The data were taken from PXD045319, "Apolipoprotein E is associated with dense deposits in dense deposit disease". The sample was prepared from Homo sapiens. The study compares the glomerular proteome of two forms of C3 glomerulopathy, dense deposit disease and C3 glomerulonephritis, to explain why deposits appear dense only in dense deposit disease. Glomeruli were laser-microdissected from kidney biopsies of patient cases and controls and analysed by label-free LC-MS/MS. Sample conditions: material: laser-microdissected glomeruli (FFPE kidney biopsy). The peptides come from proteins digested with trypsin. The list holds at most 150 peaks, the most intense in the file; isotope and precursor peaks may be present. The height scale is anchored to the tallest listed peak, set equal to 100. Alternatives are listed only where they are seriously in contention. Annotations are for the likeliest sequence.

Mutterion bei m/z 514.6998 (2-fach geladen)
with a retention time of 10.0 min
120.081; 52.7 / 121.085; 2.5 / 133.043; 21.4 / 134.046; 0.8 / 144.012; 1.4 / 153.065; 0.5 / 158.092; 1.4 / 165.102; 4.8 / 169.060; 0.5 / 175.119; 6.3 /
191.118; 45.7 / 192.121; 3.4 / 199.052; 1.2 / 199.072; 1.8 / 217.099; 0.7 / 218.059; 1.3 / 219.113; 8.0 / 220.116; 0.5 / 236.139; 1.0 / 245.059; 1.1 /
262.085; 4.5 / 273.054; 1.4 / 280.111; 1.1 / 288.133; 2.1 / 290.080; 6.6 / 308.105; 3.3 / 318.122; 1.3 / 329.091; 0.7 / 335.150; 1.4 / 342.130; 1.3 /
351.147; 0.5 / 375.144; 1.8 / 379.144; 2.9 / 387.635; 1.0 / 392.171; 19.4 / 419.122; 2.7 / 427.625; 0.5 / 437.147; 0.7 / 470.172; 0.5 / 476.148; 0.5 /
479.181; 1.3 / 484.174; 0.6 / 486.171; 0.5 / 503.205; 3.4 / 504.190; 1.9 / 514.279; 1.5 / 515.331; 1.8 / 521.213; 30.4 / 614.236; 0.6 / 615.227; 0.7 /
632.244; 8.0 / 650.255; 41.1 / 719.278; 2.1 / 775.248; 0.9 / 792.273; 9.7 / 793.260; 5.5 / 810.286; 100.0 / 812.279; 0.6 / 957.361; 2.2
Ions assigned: y1 +R = 175.119; y2 +C[Carbamidomethyl] = 335.150; y3 +G = 392.171; y4 +E = 521.213; y5 +E = 650.255; y6 +C[Carbamidomethyl] = 810.286; y7 +F = 957.361; y7²⁺ = 479.181; b2 +AF = 219.113; b3 +C[Carbamidomethyl] = 379.144; y1-NH3 = 158.092; y2-NH3 = 318.122; y3-NH3 = 375.144; y4-H2O = 503.205; y4-NH3 = 504.190; y5-H2O = 632.244; y6-H2O = 792.273; y6-NH3 = 793.260; y7-H2O²⁺ = 470.172; a2 = 191.118; a3 = 351.147; internal-GC[Carbamidomethyl] = 218.059; internal-C[Carbamidomethyl]E-CO = 262.085; internal-FC[Carbamidomethyl]-CO = 280.111; internal-C[Carbamidomethyl]E = 290.080; internal-FC[Carbamidomethyl] = 308.105; internal-C[Carbamidomethyl]EE = 419.122; internal-FC[Carbamidomethyl]E = 437.147; internal-C[Carbamidomethyl]EEG = 476.148; imm F = 120.081; imm C(cam) = 133.043; imm F+i = 121.085; imm C(cam)+i = 134.046; a2+i = 192.121; b2+i = 220.116
Sequences that fit: {"AFC[Carbamidomethyl]EEGC[Carbamidomethyl]R": 0.99}
Modified residues: carbamidomethylation on C3 and carbamidomethylation on C7
Calculated mass: 1027.3852 Da
Mass error: -0.1 ppm
Share of listed intensity explained: 93%
Source protein: Protein kinase C-binding protein NELL1 (NELL1, Q92832)
Protein positions: 517-524
Species: Homo sapiens
Measured neutral mass: 1027.385 Da